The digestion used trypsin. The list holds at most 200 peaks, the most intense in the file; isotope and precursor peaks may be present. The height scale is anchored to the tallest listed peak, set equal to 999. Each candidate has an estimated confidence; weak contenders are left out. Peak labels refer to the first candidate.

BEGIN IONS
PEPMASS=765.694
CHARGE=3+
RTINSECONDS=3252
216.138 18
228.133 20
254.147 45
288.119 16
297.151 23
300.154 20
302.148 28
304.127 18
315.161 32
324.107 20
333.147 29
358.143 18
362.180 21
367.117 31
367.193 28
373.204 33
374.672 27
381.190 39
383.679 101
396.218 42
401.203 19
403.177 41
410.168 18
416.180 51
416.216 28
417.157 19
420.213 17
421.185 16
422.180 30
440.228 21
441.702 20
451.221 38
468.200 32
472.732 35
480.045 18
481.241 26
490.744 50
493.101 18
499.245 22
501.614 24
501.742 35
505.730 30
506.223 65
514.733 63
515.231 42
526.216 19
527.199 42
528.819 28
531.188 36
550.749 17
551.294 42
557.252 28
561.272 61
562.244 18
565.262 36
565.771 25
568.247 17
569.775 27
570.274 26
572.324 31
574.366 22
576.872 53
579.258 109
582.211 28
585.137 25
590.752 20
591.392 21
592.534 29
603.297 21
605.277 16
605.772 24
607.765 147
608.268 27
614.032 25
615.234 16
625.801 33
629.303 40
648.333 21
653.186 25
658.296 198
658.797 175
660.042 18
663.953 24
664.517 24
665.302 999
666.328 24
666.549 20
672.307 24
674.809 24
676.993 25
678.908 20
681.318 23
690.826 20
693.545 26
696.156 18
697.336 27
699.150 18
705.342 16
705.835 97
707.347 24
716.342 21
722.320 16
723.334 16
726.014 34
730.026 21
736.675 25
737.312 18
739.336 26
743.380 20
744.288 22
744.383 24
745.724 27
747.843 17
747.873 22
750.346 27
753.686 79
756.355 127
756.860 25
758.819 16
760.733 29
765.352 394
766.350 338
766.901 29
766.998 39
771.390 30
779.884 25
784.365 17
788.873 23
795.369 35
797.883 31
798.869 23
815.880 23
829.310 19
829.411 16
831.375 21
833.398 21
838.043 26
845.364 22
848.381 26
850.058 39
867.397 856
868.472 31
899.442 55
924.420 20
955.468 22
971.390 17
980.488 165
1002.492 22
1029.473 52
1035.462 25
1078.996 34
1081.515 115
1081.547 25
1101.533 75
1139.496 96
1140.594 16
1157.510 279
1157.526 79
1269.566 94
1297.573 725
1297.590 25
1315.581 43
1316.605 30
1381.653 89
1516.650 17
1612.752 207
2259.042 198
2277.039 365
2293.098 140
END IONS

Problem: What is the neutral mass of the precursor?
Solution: By the relation M = (m/z − 1.00728) × 3, M is 2294.060 Da.

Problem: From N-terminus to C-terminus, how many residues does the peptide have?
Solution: 20 residues.

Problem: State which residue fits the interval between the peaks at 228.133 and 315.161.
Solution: With a residue mass of 87.032, serine (S) matches the gap of 87.028.

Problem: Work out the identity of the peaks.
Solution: y3 (421.185), y4 (568.247), y5 (665.302), y6^2+ (383.679), y7 (867.397), y8 (980.488), y8^2+ (490.744), y9 (1081.547), y10^2+ (569.775), b2 (228.133), b3 (315.161), b5 (551.294), b7 (771.390), b8 (899.442), b9^2+ (514.733), b10 (1157.526), b10^2+ (579.258), b11^2+ (607.765), b12 (1315.581), b12^2+ (658.296), b15^2+ (815.880), y3-H2O (403.177), y6-H2O^2+ (374.672), y10-NH3^2+ (561.272), y11-NH3^2+ (625.801), b3-H2O (297.151), b4-H2O (396.218), b8-NH3^2+ (441.702), b9-H2O^2+ (505.730), b9-NH3^2+ (506.223), b10-H2O (1139.496), b12-H2O (1297.573), b13-H2O^2+ (705.835), b14-H2O^2+ (756.355), b15-H2O (1612.752), a7 (743.380), int(EGT) (288.119), int(TTP) (300.154), int(GTIT) (373.204), int(EGTI) (401.203), int(EEGT) (417.157), b9^2+ isotope (515.231), y10^2+ isotope (570.274), b11^2+ isotope (608.268), b12^2+ isotope (658.797), b14-H2O^2+ isotope (756.860)

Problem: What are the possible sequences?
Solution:
1) NISVHGYQEEGTITTPFDMR (prob. 0.99)

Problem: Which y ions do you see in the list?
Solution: y3, y4, y5, y6, y7, y8, y9 and y10.

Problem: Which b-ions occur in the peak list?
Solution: b2, b3, b5, b7, b8, b9, b10, b11, b12 and b15.